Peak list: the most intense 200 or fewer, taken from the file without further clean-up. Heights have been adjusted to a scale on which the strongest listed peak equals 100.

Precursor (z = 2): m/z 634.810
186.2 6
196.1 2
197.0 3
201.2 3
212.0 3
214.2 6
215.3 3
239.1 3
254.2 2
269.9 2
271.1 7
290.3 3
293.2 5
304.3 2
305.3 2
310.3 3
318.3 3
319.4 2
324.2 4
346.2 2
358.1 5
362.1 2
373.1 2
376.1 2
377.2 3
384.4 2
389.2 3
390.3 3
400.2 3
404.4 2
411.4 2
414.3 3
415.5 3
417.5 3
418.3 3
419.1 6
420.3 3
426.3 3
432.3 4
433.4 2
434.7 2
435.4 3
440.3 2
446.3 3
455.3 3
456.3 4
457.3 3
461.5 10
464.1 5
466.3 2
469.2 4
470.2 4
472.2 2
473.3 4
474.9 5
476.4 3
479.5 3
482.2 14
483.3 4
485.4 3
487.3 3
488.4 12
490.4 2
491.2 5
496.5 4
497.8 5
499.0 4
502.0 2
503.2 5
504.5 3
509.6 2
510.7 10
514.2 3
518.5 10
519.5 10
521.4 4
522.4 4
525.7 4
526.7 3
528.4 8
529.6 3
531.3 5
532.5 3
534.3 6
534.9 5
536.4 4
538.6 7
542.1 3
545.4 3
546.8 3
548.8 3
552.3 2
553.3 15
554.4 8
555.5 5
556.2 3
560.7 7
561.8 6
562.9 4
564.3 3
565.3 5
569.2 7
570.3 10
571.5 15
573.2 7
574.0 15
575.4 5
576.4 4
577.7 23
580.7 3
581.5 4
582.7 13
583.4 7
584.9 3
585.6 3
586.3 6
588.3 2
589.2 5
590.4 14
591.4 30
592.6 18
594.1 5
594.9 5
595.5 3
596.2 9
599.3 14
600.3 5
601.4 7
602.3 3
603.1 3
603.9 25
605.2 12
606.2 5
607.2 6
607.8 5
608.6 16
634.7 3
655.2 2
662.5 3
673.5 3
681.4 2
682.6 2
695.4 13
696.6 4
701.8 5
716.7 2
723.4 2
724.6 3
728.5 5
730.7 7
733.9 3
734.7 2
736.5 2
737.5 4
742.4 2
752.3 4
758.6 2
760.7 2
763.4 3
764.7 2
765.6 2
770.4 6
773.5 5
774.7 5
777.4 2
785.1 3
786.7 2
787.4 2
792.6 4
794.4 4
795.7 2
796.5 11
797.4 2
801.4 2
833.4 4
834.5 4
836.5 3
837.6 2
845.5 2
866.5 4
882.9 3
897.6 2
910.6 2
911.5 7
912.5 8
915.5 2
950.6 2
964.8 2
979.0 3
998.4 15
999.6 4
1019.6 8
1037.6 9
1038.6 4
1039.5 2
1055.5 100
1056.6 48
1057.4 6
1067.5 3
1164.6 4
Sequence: NVGSDTAAAYTAK
Confidence in the match: 0.99
PTMs: none
Elemental formula: C53H85N15O21
Monoisotopic mass: 1267.6044 Da
Matched intensity: 27%
Bonds covered: 7 of 12
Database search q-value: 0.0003
Measured neutral mass: 1267.605 Da
Peaks accounted for: 214.2 b2, 271.1 b3, 482.2 y4, 483.3 y4 iso1, 519.5 y11-18^2, 553.3 y5, 574.0 b6, 577.7 y12^2, 695.4 y7, 787.4 b9, 796.5 y8, 797.4 y8 iso1, 998.4 y10, 999.6 y10 iso1, 1037.6 y11-18, 1038.6 y11-18 iso1, 1055.5 y11, 1056.6 y11 iso1

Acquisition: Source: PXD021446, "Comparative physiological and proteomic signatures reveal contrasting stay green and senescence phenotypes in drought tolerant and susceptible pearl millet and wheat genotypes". Species listed for the study: Triticum aestivum and [Pennisetum] glaucum subsp. monodii. Recorded for this sample: extract: total protein, SDS-PAGE pre-fractionated, in-gel tryptic digest. Proteins were digested with trypsin. Data were collected with CID fragmentation on LTQ Orbitrap Elite. Low-resolution MS/MS; allow 0.5 m/z on fragment masses.